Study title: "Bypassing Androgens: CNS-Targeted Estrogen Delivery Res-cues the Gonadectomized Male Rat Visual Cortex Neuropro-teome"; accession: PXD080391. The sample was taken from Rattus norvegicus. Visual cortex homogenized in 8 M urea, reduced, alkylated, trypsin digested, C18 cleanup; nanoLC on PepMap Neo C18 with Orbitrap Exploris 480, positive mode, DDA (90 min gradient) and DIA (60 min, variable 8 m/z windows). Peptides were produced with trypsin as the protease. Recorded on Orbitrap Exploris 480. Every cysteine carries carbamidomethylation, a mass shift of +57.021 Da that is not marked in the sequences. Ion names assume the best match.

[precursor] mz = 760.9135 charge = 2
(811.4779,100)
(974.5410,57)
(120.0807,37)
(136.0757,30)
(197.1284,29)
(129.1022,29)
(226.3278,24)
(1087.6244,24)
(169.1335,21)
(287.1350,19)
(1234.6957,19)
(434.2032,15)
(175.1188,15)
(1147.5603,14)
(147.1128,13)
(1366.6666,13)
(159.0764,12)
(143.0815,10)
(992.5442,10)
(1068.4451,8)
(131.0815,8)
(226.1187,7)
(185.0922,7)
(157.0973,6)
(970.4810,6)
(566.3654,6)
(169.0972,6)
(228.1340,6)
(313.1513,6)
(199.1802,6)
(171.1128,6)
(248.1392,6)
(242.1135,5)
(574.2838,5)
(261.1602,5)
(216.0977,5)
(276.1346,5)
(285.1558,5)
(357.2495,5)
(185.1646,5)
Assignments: 175.12: y1, 811.48: y7, 974.54: y8, 1087.62: y9, 1234.70: y10, 159.08: b2, 287.14: b3, 434.20: b4, 131.08: a2, 169.10: internal PA, 171.11: internal AV, 228.13: internal VQ, 248.14: internal QF-28, 261.16: internal FL, 276.13: internal QF, 120.08: F immonium, 136.08: Y immonium
Putative IDs:
1. SAQFLYPAVQLQR: very strong
Intensity explained: 60% | Bonds covered: 6 of 12 | Protein: Alpha-mannosidase 2C1 (Man2c1, P21139) | Measured neutral mass: 1519.812 Da | Order not fixed by the main ion series: S1-A2, P7-Q12